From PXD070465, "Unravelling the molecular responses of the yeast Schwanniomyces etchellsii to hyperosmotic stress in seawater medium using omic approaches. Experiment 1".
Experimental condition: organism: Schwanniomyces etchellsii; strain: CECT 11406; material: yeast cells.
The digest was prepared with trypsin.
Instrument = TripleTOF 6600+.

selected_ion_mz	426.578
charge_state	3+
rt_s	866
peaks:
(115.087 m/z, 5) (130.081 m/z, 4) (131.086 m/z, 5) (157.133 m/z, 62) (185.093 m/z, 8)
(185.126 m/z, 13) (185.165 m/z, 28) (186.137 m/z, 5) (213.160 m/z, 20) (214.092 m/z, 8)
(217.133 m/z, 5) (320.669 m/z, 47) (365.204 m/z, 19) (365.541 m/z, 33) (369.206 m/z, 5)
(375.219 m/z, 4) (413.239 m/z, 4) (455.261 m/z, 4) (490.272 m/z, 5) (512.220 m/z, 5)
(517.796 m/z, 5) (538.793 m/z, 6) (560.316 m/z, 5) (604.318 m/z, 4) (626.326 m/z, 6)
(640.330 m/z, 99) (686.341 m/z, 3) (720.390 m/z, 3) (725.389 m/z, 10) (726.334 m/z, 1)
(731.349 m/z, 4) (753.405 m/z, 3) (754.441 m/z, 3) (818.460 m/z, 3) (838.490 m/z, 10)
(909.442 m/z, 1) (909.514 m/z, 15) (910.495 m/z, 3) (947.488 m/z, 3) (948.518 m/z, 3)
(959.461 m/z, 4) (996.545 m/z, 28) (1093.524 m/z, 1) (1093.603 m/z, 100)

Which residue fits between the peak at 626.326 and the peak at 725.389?
The peaks are 99.063 apart, matching valine (V) with residue mass 99.068.

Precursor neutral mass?
First m/z − 1.00728, then × 3: 1276.712 Da.

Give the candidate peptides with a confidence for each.
AIPSALVNHVEK, probability 99%

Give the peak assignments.
157.133 is a2; 185.093 is internal PS; 185.126 is b2; 185.165 is internal LV-CO; 213.160 is internal LV; 365.204 is y10+++; 375.219 is y3; 455.261 is y8++; 490.272 is y9-NH3++; 538.793 is y10-NH3++; 626.326 is y5; 725.389 is y6; 838.490 is y7; 909.514 is y8; 996.545 is y9; 1093.603 is y10